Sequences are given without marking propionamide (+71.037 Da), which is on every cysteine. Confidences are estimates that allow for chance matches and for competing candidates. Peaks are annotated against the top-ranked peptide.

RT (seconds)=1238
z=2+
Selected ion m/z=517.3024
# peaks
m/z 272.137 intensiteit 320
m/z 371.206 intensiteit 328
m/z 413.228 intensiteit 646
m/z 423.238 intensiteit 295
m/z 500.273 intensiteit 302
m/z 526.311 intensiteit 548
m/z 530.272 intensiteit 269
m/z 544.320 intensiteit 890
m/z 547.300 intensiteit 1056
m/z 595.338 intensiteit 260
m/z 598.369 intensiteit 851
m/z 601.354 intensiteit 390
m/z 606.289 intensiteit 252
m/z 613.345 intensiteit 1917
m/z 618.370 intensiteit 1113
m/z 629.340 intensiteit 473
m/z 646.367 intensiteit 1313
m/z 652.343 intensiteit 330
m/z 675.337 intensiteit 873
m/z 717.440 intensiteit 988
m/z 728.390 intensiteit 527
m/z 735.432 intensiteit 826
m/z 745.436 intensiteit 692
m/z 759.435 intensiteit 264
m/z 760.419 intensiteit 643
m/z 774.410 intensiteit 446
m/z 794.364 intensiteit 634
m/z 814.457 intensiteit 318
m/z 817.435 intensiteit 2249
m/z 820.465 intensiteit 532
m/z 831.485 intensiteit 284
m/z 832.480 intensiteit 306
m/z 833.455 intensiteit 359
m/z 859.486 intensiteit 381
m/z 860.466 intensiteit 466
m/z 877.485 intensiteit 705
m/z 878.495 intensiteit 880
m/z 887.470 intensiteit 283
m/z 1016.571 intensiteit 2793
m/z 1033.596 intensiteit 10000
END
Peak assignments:
y2-NH3: 272.137
y3-NH3: 371.206
b5-NH3: 530.272
y5: 544.320
b5: 547.300
a6: 618.370
b6-NH3: 629.340
b6: 646.367
a7: 717.440
b7: 745.436
y7: 820.465
a8: 831.485
b8: 859.486
y8-NH3: 860.466
y8: 877.485
prec: 1033.596
Sequence: RGYIGVVNR
Match confidence: 0.99
Modified residues: none | Chemical formula: C45H76N16O12 | Mass error: +7.1 ppm | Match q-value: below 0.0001 | Stretches of unproven order: Y3-I4

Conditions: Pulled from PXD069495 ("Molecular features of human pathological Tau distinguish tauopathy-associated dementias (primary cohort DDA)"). The specimen is from Homo sapiens. Conditions of this sample: material: cerebral cortex; clinical group: Alzheimer disease; extract: sarkosyl-insoluble fraction. Digestion: trypsin. Data acquired on timsTOF Pro.